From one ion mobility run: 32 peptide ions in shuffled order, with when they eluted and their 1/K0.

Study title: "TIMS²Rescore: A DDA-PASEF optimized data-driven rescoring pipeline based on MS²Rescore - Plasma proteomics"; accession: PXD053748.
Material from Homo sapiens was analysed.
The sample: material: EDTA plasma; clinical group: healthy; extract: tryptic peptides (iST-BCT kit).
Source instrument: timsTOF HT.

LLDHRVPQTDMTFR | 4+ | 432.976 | 20.5 min | 0.713
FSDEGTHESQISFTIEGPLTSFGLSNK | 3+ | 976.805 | 31.9 min | 1.023
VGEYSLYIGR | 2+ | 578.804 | 24.1 min | 0.904
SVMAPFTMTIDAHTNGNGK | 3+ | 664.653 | 26.9 min | 0.922
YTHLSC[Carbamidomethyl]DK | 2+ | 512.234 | 8.4 min | 0.847
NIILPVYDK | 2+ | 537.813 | 26.5 min | 0.849
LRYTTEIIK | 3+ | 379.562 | 18.8 min | 0.720
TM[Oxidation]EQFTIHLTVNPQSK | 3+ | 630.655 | 24.9 min | 0.865
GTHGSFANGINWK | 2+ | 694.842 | 20.2 min | 0.951
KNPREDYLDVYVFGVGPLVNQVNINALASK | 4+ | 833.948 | 32.2 min | 0.900
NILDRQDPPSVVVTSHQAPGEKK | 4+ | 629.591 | 18.9 min | 0.882
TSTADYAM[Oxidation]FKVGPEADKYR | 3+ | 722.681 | 20.2 min | 0.922
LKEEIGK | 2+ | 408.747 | 9.8 min | 0.753
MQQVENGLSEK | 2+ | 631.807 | 14.2 min | 0.900
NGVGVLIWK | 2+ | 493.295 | 28.3 min | 0.802
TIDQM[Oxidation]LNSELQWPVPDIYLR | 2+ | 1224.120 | 32.6 min | 1.253
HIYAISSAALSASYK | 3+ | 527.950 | 22.7 min | 0.870
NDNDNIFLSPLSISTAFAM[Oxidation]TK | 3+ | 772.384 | 33.2 min | 1.020
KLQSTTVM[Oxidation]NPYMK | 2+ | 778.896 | 16.5 min | 1.014
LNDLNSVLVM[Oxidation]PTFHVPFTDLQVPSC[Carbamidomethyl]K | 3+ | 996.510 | 32.8 min | 1.049
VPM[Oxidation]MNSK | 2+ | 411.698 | 10.1 min | 0.741
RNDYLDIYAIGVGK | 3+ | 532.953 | 27.9 min | 0.852
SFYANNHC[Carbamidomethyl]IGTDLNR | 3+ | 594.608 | 19.0 min | 0.797
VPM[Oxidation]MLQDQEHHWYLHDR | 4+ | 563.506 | 21.3 min | 0.794
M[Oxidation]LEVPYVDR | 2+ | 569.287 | 23.9 min | 0.875
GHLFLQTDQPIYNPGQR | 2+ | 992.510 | 24.8 min | 1.140
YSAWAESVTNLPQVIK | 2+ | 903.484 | 31.1 min | 1.156
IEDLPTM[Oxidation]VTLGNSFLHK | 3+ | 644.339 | 28.7 min | 0.894
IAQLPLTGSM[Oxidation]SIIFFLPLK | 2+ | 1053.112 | 33.7 min | 1.242
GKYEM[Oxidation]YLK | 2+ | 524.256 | 14.0 min | 0.852
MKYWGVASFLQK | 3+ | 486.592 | 28.8 min | 0.730
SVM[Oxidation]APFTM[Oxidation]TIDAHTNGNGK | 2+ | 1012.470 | 20.9 min | 1.189